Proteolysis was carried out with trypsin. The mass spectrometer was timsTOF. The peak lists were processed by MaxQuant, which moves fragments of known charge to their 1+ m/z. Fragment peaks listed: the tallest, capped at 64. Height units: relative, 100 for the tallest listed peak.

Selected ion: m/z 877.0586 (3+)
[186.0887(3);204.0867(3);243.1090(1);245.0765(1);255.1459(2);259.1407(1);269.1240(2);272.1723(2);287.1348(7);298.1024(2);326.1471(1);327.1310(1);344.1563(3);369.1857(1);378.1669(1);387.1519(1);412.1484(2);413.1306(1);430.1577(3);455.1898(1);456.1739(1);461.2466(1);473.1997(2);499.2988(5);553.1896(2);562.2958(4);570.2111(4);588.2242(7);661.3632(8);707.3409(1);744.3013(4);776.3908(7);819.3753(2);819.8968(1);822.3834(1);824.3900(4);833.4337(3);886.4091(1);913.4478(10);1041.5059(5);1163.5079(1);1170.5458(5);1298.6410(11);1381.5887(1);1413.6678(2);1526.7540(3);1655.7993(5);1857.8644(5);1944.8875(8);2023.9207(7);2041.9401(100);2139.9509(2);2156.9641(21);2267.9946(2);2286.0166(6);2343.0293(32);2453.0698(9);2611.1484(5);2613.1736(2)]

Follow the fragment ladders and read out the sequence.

Precursor: m/z 877.0586; charge: 3+; neutral mass: 2628.154 Da.

Reading the y ions from the C-terminus, with water plus a proton (19.018) as the start:
y? 461.2466: +442.2288 = a stretch that the mass alone does not identify
y? 562.2958: +101.0492 = T
y? 661.3632: +99.0674 = V
y? 776.3908: +115.0276 = D
y? 913.4478: +137.0570 = H
y? 1041.5059: +128.0581 = Q
y? 1170.5458: +129.0399 = E
y? 1298.6410: +128.0952 = K
y? 1413.6678: +115.0268 = D
y? 1526.7540: +113.0862 = L/I
y? 1655.7993: +129.0453 = E
y? 1857.8644: +202.0651 = tentatively A + M, or D + S, order unknown
y? 1944.8875: +87.0231 = S
y? 2041.9401: +97.0526 = P
y? 2156.9641: +115.0240 = D
y? 2286.0166: +129.0525 = E
y? 2343.0293: +57.0127 = G
The last y ion falls 286.13 short of MH+, which corresponds to a stretch that the mass alone does not identify

We read the b series from the N-terminus, starting from a proton (1.007):
b? 287.1348: +286.1275 = a stretch that the mass alone does not identify
b? 344.1563: +57.0215 = G
b? 473.1997: +129.0434 = E
b? 588.2242: +115.0245 = D

Putting the steps together: [gap 286.1275]GEDPS[gap 202.0651]ELDKEQHDVT[gap 442.2288]. This is not a full sequence. Each L may be isoleucine.

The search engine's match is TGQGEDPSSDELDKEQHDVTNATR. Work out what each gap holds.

286.1275 = TGQ (calculated 286.128)
202.0651 = SD (calculated 202.059)
442.2288 = NATR (calculated 442.229)
The peptide's calculated mass is 2628.154 Da.

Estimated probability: 99%
Fragment ions: internal-GQ 186.0887 | internal-GQG 243.1090 | internal-ED 245.0765 | a3 259.1407 | b3-H2O 269.1240 | b3 287.1348 | b4-H2O 326.1471 | b4-NH3 327.1310 | b4 344.1563 | internal-DPSS 387.1519 | internal-QGED 430.1577 | b5-H2O 455.1898 | b5-NH3 456.1739 | y4 461.2466 | b5 473.1997 | y5 562.2958 | b6-H2O 570.2111 | b6 588.2242 | y6 661.3632 | y12 2+ 707.3409 | y7 776.3908 | y14-NH3 2+ 819.8968 | y8 913.4478 | y9 1041.5059 | y21-NH3 2+ 1163.5079 | y10 1170.5458 | y11 1298.6410 | y12 1413.6678 | y13 1526.7540 | y14 1655.7993 | y16 1857.8644 | y17 1944.8875 | y18-H2O 2023.9207 | y18 2041.9401 | y19-NH3 2139.9509 | y19 2156.9641 | y20-H2O 2267.9946 | y20 2286.0166 | y21 2343.0293 | y22-H2O 2453.0698